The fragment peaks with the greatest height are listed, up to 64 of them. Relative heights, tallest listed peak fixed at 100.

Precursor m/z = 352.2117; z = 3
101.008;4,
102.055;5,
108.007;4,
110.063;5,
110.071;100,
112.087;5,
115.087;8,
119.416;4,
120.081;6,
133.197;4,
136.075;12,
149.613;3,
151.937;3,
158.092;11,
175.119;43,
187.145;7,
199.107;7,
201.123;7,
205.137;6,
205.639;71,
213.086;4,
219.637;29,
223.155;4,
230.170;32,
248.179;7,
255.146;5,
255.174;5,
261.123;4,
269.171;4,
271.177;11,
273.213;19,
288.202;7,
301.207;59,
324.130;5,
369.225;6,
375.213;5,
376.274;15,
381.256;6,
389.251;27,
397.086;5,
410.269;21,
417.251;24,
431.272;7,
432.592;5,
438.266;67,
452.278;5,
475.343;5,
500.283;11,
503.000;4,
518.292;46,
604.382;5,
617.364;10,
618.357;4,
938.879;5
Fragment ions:
102.055: imm. E
110.071: imm. H
112.087: imm. R-NH3
158.092: y1-NH3
175.119: y1
219.637: b2 2+
230.170: whole tag
269.171: b3 2+
271.177: y2-NH3
273.213: a1
288.202: y2
301.207: b1
375.213: b5-H2O 2+
389.251: y3
410.269: a2
438.266: b2
500.283: y4-H2O
518.292: y4
617.364: y5
Putative peptide: [+229.1629]-AHVETLR
Probability correct: 99%
Lower-ranked matches: none
Formula: C43[13C]4H80N13[15N]O13; Bonds covered: 6 of 6; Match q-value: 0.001; Protein: Apolipoprotein A-I (APOA1, P15497); Protein positions: 177-183; Neutral mass: 1053.613 Da

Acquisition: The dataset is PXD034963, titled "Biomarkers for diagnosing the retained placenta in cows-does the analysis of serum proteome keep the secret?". Sample origin: Bos taurus. Conditions of this sample: material: serum; time: 12-24 h after calving; mixed groups: retained placenta and physiologic puerperium samples plus pooled internal standard. Protease for the digest: trypsin. Data were collected on Q Exactive.